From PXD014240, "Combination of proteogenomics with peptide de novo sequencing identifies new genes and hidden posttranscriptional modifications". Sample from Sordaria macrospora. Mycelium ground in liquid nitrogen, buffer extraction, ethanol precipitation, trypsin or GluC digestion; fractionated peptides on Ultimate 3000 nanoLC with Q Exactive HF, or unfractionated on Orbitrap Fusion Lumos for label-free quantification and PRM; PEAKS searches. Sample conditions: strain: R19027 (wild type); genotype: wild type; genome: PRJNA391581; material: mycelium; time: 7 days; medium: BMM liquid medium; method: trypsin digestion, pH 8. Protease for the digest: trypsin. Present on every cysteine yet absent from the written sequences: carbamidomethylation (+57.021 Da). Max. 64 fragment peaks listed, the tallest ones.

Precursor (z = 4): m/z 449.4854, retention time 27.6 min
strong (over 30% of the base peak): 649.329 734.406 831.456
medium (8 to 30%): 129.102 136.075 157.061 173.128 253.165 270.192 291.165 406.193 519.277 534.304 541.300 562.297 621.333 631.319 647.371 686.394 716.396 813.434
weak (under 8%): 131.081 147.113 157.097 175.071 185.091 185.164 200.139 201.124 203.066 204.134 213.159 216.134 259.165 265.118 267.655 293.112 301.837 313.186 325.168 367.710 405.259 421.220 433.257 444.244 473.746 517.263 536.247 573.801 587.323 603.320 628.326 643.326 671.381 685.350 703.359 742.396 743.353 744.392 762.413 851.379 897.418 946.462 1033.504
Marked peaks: 147.113 (y1); 204.134 (y2); 291.165 (y3); 406.193 (y4); 519.277 (y5); 647.371 (y6); 734.406 (y7); 831.456 (y8); 473.746 (y9^2+); 517.263 (y10^2+); 573.801 (y11^2+); 270.192 (b2); 433.257 (b3); 562.297 (b4); 649.329 (b5); 325.168 (b5^2+); 762.413 (b6); 129.102 (y1-18); 716.396 (y7-18); 253.165 (b2-17); 631.319 (b5-18); 946.462 (b8-18); 405.259 (a3); 534.304 (a4); 621.333 (a5); 157.097 (int. PS-28); 173.128 (int. SL-28); 175.071 (int. SD-28); 185.091 (int. PS); 201.124 (int. SL); 203.066 (int. SD); 216.134 (int. SK); 265.118 (int. YE-28); 293.112 (int. YE); 313.186 (int. PSK); 444.244 (int. SKLD); 536.247 (int. RYES); 541.300 (int. PSKLD); 628.326 (int. PSKLDS); 136.075 (imm Y)
Rank 1: IRYESLSDPSKLDSGK - 99%
Modifications: none; Molecular formula: C77H127N21O28; Monoisotopic mass: 1793.9159 Da; Precursor mass error: -1.9 ppm; Backbone bonds with an ion: 14 of 15; Protein: Histidine kinase/HSP90-like ATPase domain-containing protein (SMACR_04445, A0A8S8ZWW4); Neutral mass: 1793.912 Da; Residues whose order the peaks leave open: I1-R2